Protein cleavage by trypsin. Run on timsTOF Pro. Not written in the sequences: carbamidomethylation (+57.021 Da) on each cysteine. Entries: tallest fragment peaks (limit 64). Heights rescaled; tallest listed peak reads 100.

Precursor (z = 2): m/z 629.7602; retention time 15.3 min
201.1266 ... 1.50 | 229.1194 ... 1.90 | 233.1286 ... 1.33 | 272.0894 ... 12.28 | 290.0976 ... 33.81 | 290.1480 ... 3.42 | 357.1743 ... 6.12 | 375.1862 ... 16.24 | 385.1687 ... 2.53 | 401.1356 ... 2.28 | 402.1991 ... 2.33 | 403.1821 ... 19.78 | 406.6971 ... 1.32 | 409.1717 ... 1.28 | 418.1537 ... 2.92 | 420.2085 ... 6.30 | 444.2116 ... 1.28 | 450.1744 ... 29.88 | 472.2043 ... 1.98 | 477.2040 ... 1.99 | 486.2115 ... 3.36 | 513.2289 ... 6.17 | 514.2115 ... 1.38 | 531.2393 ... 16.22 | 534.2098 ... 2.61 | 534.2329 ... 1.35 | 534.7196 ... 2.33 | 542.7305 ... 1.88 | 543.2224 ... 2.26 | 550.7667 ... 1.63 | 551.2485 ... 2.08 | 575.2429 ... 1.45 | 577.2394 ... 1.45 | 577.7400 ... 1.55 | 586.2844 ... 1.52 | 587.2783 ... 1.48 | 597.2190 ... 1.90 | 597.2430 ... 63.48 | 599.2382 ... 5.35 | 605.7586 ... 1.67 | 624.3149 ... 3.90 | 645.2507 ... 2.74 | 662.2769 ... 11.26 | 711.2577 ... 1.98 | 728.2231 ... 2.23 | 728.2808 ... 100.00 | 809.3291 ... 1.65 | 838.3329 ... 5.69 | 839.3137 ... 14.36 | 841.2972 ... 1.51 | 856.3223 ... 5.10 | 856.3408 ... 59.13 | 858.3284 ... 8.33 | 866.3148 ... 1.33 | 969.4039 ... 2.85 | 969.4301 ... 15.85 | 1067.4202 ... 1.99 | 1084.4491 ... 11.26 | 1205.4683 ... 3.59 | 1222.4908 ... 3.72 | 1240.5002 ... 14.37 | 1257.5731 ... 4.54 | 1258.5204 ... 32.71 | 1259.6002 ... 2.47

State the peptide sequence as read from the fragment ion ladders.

Precursor m/z 629.7602 at 2+ works out to 1257.506 Da neutral mass.

y ions: C-terminus first, starting mass water plus a proton (19.018):
y2 290.1480: +271.1302 = tentatively D + R, order unknown
y3 450.1744: +160.0264 = C(+57.02)
y4 597.2430: +147.0686 = F
y5 728.2808: +131.0378 = M
y6 856.3408: +128.0600 = Q
y7 969.4301: +113.0893 = L/I
y8 1084.4491: +115.0190 = D
Last y ion to whole peptide (MH+): 174.06 = tentatively S + S

b ladder from the N-terminus, baseline proton = 1.007:
b 290.0976: +289.0903 = tentatively C(+57.02) + E, order unknown
b 403.1821: +113.0845 = L/I
b 531.2393: +128.0572 = Q
b 662.2769: +131.0376 = M

Together the steps give [gap 174.06]DLQMFC[gap 271.1302], with each open stretch written as its mass. Mass does not tell L from I, so L stands for either.

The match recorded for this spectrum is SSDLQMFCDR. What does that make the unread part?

Gap 174.06 -> SS (174.064)
Gap 271.1302 -> DR (271.128)
Calculated mass 1257.512 Da; observed 1257.506 Da.

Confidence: 0.99
Labelled peaks:
229.1194: int. DL
272.0894: b3-H2O
290.0976: b3
290.1480: y2
357.1743: int. DLQ
375.1862: a4
385.1687: b4-H2O
403.1821: b4
450.1744: y3
513.2289: b5-H2O
514.2115: b5-NH3
531.2393: b5
534.2098: y8-NH3++
542.7305: y8++
577.2394: y9-H2O++
577.7400: y9-NH3++
597.2430: y4
645.2507: b6-NH3
662.2769: b6
711.2577: y5-NH3
728.2808: y5
838.3329: y6-H2O
839.3137: y6-NH3
856.3408: y6
969.4301: y7
1067.4202: y8-NH3
1084.4491: y8
1258.5204: parent